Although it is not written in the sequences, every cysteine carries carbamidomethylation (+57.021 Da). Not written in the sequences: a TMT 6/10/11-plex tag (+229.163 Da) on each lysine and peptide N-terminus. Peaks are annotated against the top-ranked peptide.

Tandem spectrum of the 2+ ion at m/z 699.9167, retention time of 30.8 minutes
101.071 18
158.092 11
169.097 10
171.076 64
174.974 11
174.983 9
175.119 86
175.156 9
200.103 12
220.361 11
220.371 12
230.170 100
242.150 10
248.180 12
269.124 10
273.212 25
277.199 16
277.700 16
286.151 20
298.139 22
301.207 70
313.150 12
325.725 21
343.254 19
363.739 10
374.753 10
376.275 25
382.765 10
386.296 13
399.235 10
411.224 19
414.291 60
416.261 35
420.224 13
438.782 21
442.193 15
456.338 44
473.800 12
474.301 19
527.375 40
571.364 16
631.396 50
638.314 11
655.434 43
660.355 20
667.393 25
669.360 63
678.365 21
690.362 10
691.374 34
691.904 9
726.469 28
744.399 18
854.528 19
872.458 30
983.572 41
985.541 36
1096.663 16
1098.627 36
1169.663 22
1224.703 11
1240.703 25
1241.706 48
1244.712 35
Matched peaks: 175.119 y1, 416.261 y3, 744.399 y6, 872.458 y7, 985.541 y8, 1098.627 y9, 301.207 b1, 414.291 b2, 527.375 b3, 655.434 b4, 726.469 b5, 854.528 b6, 983.572 b7, 1096.663 b8, 1224.703 b9, 158.092 y1-NH3, 286.151 y2-NH3, 399.235 y3-NH3, 273.212 a1, 386.296 a2, 101.071 imm(Q), 230.170 whole tag
Leading candidate: ALLQAQELQR
Probability: 99%
PTMs: only the fixed ones; Elemental formula: C58[13C]4H108N17[15N]O18; Matched intensity: 47%; Cleavages seen: 9 of 9; Residues whose order the peaks leave open: none

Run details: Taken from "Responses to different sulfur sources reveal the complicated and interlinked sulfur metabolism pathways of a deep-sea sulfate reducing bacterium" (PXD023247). Organism(s): Oceanidesulfovibrio marinus. Conditions of this sample: run type: fraction series; strain: CS1; material: cells. The protease used was trypsin. Data were collected with HCD fragmentation on Q Exactive Plus.